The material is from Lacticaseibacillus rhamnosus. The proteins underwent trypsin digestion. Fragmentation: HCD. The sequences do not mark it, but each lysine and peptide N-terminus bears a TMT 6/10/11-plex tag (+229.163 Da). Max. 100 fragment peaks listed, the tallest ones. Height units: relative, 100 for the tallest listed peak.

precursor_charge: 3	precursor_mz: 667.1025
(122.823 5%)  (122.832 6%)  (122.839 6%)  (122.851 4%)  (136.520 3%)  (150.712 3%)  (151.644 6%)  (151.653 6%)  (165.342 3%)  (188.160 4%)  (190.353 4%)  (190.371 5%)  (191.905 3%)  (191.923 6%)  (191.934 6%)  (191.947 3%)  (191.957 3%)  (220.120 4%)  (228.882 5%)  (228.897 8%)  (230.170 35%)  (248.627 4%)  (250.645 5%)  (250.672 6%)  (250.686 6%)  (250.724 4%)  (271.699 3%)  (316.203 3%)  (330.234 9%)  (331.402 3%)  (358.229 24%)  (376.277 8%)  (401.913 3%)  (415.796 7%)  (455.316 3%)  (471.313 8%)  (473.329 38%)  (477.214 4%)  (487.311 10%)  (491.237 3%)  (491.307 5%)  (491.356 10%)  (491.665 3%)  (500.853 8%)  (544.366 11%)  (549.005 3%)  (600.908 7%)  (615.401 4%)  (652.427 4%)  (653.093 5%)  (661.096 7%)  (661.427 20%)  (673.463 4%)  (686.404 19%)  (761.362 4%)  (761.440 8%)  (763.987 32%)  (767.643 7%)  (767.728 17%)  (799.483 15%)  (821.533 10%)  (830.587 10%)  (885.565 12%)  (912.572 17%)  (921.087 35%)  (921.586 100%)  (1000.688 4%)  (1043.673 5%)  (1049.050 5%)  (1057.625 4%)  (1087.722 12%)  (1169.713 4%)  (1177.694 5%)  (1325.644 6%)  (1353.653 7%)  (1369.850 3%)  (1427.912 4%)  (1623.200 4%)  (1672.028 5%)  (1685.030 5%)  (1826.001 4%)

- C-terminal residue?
  Lysine, K.

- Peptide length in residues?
  12 amino acid residues.

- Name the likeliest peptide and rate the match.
  1. QITNILSGIKPK [confident, 99%]

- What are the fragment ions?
  y2	473.33
intact tag	230.17
b10^2	763.99
b1	358.23
parent-NH3^3	661.43
b4	686.40
b6	912.57
b5	799.48
y6	1087.72
y6^2	544.37
y11^2	821.53
y3	830.59
a1	330.23
y1	376.28
y5^2	500.85
b2	471.31
y7^2	600.91
y3^2	415.80
parent-H2O^3	661.10
y5	1000.69
b9	1169.71
internal SGIK	615.40
y2-H2O	455.32

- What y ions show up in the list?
  y1, y2, y3, y5, y6, y7 and y11.

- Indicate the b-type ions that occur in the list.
  b1, b2, b4, b5, b6, b9 and b10.